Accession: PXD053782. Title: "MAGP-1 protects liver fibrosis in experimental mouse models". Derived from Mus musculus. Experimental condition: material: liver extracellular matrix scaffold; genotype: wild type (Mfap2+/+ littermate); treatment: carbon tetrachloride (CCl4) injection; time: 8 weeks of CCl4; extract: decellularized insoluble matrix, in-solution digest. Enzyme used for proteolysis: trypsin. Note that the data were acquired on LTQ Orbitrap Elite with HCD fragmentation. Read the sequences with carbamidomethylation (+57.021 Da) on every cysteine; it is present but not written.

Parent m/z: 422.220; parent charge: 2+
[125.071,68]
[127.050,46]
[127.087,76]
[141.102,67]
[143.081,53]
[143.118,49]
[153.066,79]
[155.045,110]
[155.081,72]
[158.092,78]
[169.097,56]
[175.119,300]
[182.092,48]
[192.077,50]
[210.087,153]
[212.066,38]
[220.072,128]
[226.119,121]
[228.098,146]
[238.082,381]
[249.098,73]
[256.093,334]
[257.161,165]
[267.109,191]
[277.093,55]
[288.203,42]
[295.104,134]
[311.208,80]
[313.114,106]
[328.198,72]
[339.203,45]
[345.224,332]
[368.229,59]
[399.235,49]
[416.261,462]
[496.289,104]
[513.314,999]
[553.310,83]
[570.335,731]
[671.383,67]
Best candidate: (+27.99)-GSTGPAGIR - high
Modified residues: formylation on the N-terminus; Theoretical neutral mass: 842.4246 Da; Intensity explained: 71%; Bond coverage: 7 of 8; Source protein: Collagen alpha-2(I) chain (Col1a2, Q01149); Position in protein: 430-438; Observed mass: 842.425 Da; Order not shown by the fragments: G1-S2
What each peak is: y1 (175.119), y2 (288.203), y3 (345.224), y4 (416.261), y5 (513.314), y5^2 (257.161), y6 (570.335), y7 (671.383), y1-NH3 (158.092), y3-NH3 (328.198), y4-NH3 (399.235), y5-NH3 (496.289), y6-NH3 (553.310), b2-H2O (155.045), b3-H2O (256.093), b4-H2O (313.114), int(GP-CO) (127.087), int(PA-CO) (141.102), int(GP) (155.081), int(PA) (169.097), int(GPA) (226.119), int(PAGI) (339.203)